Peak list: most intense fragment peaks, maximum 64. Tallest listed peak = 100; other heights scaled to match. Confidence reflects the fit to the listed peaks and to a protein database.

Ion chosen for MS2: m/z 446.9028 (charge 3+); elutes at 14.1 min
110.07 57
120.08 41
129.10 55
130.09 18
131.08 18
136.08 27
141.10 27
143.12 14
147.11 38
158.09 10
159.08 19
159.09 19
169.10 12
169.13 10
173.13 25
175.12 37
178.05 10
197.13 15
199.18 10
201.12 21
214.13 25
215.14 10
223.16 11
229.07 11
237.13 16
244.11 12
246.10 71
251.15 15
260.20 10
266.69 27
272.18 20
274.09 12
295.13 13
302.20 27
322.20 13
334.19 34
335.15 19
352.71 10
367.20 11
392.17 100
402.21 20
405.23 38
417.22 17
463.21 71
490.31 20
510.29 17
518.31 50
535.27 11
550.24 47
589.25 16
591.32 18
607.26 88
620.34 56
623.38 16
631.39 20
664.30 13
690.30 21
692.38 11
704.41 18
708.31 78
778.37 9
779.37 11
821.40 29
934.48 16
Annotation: 175.12 is y1, 335.15 is y2, 392.17 is y3, 463.21 is y4, 550.24 is y5, 607.26 is y6, 708.31 is y7, 821.40 is y8, 934.48 is y9, 169.10 is b2, 405.23 is b4, 518.31 is b5, 631.39 is b6, 158.09 is y1-NH3, 589.25 is y6-H2O, 295.13 is y6-H2O++, 690.30 is y7-H2O, 141.10 is a2, 131.08 is internal TG-CO, 159.08 is internal TG, 169.13 is internal PV-CO, 197.13 is internal PV, 215.14 is internal IT, 223.16 is internal HI-CO, 237.13 is internal VH, 251.15 is internal HI, 334.19 is internal PVH, 110.07 is immonium H
Best match: APVHIITGSAGC(+57.02)R (prob. 0.99)
Theoretical neutral mass: 1337.6874 Da; Error: -0.6 ppm; Intensity explained: 54%; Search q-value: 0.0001; Stretches of unproven order: A1-P2, V3-H4

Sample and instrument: Organism(s): Danio rerio. Cleaved with trypsin. Fragmentation was carried out by HCD, with Q Exactive HF as the instrument.